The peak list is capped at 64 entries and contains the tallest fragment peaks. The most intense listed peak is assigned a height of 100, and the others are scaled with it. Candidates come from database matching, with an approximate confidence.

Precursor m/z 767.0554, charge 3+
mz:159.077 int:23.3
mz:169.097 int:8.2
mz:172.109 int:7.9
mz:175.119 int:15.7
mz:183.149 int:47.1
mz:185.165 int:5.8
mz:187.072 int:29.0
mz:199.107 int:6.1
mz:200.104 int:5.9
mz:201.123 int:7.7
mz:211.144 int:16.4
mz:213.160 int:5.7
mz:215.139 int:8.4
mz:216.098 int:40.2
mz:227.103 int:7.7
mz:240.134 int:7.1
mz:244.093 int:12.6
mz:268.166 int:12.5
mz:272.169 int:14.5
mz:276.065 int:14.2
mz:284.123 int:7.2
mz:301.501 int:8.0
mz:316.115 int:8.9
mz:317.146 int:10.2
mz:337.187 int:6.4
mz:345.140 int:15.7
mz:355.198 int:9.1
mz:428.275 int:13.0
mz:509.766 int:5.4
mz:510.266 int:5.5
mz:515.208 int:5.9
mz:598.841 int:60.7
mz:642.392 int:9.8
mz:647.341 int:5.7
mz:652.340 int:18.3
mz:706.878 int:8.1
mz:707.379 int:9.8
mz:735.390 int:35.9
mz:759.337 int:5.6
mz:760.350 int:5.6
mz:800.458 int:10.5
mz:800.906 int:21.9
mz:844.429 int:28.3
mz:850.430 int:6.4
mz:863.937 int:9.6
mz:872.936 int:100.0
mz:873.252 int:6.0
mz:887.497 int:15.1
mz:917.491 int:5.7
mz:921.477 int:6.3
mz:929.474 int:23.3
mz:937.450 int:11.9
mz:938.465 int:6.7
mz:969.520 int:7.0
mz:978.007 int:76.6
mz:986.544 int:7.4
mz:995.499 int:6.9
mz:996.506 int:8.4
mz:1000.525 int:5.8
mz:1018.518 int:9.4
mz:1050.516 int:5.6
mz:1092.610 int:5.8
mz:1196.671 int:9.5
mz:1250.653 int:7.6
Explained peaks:
- 175.119: y1 +R
- 272.169: y2 +P
- 428.275: y3 +R
- 1196.671: y11
- 598.841: y11++
- 706.878: y13++ +TD
- 735.390: y14++ +G
- 800.906: y15++ +M
- 844.429: y16++ +S
- 872.936: y17++ +G
- 929.474: y18++ +L
- 978.007: y19++ +P
- 159.077: b2 +TG
- 216.098: b3 +G
- 345.140: b4 +E
- 1092.610: y10-NH3
- 647.341: y12-H2O++
- 863.937: y17-H2O++
- 317.146: a4
- 183.149: int(PL-CO)
- 187.072: int(GE)
- 199.107: int(EP-CO)
- 201.123: int(LS)
- 211.144: int(PL)
- 227.103: int(EP)
- 244.093: int(GGE)
- 268.166: int(PLG)
- 284.123: int(GEP)
- 355.198: int(PLGS)
- 707.379: y13++ M+1
Rank 1: TGGEPLGSMGTDSPIAALSERPR (0.99)
PTMs: none
Elemental formula: C95H159N29O35S
Monoisotopic mass: 2298.1274 Da
Precursor error: +7.4 ppm
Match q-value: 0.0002

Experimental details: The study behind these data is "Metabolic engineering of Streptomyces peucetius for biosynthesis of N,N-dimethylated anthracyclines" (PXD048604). Organism of origin: Streptomyces peucetius subsp. caesius. The proteins underwent trypsin digestion. MS/MS on Q Exactive HF, fragmentation by HCD.